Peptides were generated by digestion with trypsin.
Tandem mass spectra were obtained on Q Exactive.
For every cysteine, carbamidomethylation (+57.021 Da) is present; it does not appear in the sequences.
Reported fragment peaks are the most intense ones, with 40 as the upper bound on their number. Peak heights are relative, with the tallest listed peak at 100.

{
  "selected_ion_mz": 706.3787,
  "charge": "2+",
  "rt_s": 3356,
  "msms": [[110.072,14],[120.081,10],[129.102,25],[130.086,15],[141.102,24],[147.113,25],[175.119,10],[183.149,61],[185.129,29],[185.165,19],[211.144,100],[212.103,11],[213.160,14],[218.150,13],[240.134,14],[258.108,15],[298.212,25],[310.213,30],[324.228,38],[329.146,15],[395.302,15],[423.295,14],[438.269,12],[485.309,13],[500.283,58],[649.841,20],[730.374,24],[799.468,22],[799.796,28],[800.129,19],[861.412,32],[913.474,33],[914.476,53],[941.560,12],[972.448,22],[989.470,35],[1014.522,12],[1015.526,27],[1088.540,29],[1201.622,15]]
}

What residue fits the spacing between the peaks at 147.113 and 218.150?
Measured gap 71.037 versus residue mass 71.037: a match to alanine (A).

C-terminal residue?
That is lysine (K).

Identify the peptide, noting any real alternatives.
  LPLVQMTEPNAAK, fairly high, 90%

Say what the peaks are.
147.11: y1+ +K
218.15: y2+ +A
500.28: y5+ +PNA
730.37: y7+ +TE
861.41: y8+ +M
989.47: y9+ +Q
1088.54: y10+ +V
1201.62: y11+ +L
649.84: y12++ +P
211.14: b2+ +LP
324.23: b3+ +L
423.30: b4+ +V
129.10: y1-H2O+
130.09: y1-NH3+
972.45: y9-NH3+
183.15: a2+
395.30: a4+
185.17: int(LV-CO)
212.10: int(PN)
213.16: int(LV)
310.21: int(PLV)
438.27: int(PLVQ)

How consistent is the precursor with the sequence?
theoretical_mz=706.3843; error=-8.0 ppm.

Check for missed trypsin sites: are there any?
No site was missed.

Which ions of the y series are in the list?
y1, y2, y5, y7, y8, y9, y10, y11 and y12.

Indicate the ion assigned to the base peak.
m/z 211.144 is labelled b2+, which refers to the first 2 residues (LP), charge 1+.